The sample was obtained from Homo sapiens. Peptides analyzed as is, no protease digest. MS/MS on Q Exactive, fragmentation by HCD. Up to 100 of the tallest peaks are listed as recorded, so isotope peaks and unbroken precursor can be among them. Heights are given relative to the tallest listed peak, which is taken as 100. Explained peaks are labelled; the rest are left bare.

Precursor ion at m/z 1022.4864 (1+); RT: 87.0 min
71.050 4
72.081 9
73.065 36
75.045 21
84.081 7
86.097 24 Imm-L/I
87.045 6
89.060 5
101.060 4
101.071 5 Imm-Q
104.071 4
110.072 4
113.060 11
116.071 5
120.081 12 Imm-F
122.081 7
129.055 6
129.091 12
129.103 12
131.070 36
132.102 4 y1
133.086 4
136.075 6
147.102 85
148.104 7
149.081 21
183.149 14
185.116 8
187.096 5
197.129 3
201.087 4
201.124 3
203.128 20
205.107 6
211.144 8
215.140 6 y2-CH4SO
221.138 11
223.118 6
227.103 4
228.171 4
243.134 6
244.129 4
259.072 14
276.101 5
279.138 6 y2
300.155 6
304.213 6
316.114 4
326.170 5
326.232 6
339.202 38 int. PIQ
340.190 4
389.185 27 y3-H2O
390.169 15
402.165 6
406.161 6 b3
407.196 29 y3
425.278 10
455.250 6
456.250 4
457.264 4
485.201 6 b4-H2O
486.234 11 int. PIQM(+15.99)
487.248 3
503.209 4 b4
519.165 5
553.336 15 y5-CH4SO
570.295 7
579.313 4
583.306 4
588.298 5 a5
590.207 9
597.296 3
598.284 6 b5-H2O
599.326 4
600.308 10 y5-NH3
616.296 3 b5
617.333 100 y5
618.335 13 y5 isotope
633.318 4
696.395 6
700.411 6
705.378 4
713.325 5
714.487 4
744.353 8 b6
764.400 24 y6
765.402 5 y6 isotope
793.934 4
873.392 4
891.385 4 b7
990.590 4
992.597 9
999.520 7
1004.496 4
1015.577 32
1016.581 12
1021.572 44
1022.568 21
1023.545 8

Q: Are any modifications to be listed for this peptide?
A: Yes, the peptide carries oxidation on M7.

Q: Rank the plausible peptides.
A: EEFPIQM(+15.99)L
Assignment confidence: 99%
Runners-up: none

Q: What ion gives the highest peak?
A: The identity of the m/z 617.333 peak is y5: the last 5 residues (PIQML), charge 1+.

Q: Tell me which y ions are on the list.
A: y1, y2, y3, y5 and y6.

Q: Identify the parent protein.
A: FAD-dependent oxidoreductase domain-containing protein 2 (FOXRED2, Q8IWF2), residues 470 to 477.